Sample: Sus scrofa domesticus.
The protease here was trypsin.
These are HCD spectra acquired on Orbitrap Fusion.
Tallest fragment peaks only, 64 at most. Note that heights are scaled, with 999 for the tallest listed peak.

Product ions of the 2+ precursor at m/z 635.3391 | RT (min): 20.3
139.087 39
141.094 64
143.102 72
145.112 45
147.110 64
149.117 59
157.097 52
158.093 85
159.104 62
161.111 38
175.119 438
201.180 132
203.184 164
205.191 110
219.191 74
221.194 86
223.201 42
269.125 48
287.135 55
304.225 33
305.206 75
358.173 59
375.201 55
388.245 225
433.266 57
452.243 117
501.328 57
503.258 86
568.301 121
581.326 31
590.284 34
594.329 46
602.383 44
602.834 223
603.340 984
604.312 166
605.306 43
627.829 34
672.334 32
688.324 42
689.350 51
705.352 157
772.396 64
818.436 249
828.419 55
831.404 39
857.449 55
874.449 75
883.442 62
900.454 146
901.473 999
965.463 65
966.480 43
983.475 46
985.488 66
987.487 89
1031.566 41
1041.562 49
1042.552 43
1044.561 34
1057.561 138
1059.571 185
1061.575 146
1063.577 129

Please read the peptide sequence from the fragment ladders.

Converting the precursor at m/z 635.3391 (2+) to neutral mass gives 1268.664 Da.

Beginning at water plus a proton (19.018), read the y ions from the C-terminus:
y1 175.119: +156.101 = R
y3 375.201: +200.082 = a gap, perhaps A + E
y4 503.258: +128.057 = Q
y5 604.312: +101.054 = T
y6 705.352: +101.040 = T
y7 818.436: +113.084 = L/I
End of the y ladder to MH+: 451.23 = M(+15.99) with the terminal +304.21

The steps fix (+304.21)-M(+15.99)LTTQ<200.082>R, where a mass stands for residues that they leave open. Leu and Ile weigh the same, so both are written L.

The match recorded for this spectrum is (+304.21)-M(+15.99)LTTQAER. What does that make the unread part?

Gap 200.082 -> AE (200.080)
The peptide's calculated mass is 1268.670 Da.

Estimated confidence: high
Peak labels:
603.340  precursor-CH4SO++
175.119  y1+
818.436  y7+
604.312  y5+
705.352  y6+
452.243  b1+
503.258  y4+
158.093  y1-NH3+
358.173  y3-NH3+
375.201  y3+
287.135  y2-NH3+
602.383  b3-CH4SO+
688.324  y6-NH3+
1031.566  b7-CH4SO+